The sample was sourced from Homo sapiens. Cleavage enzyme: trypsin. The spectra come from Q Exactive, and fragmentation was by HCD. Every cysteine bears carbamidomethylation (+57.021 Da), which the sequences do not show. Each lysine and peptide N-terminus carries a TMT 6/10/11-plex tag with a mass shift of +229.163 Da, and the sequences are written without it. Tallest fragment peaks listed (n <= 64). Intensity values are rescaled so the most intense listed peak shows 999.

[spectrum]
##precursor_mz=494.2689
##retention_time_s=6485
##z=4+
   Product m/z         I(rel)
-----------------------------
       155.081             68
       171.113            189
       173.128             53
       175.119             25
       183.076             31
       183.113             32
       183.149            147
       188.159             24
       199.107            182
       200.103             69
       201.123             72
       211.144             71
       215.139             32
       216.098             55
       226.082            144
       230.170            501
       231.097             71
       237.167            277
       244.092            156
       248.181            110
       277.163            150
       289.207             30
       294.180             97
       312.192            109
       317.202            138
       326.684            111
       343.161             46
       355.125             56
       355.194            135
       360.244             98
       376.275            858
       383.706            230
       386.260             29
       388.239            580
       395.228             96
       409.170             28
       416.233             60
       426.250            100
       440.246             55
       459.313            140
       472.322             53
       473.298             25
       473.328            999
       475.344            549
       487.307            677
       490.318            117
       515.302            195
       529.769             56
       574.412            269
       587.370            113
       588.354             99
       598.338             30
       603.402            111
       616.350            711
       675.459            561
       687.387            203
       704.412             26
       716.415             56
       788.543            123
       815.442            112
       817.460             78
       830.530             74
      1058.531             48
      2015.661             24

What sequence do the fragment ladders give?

The precursor m/z of 494.2689 at charge 4+ translates to a neutral mass of 1973.046 Da.

y-ion ladder, read starting at the C-terminus, from H2O plus a proton (19.018):
y1 376.275: +357.257 = K(+229.16)
y2 473.328: +97.053 = P
y3 587.370: +114.042 = N
y4 716.415: +129.045 = E
y5 817.460: +101.045 = T
Whole peptide (MH+) minus the last y ion: 1156.59 = a gap that this step does not resolve

b series, read from the N-terminus, beginning at a proton (1.007):
b1 317.202: +316.195 = S with the terminal +229.16
b2 388.239: +71.037 = A
b3 487.307: +99.068 = V
b4 616.350: +129.043 = E
b5 687.387: +71.037 = A
b6 815.442: +128.055 = Q
b8 1058.531: +243.089 = a gap consistent with D + Q, or E + N, or G + W

From b 1058.531, y 817.460 and the neutral mass: 99.07 = V

Together the steps give SAVEAQ[243.089]VTENPK, with each open stretch written as its mass.

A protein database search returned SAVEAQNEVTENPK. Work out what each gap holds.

Gap 243.089 -> NE (243.086)
Whole peptide: calculated 1973.047 Da, measured 1973.046.

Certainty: 99%
Labelled peaks: 171.113: internal-AV; 173.128: internal-VT-CO; 183.113: internal-VT-H2O; 200.103: internal-AQ; 201.123: internal-VT; 216.098: internal-NE-CO; 226.082: internal-NE-H2O; 230.170: intact tag; 231.097: internal-TE; 237.167: y2++; 244.092: internal-NE; 289.207: a1; 317.202: b1; 343.161: internal-NEV; 360.244: a2; 376.275: y1; 388.239: b2; 459.313: a3; 473.328: y2; 487.307: b3; 587.370: y3; 588.354: a4; 598.338: b4-H2O; 616.350: b4; 687.387: b5; 716.415: y4; 815.442: b6; 817.460: y5; 1058.531: b8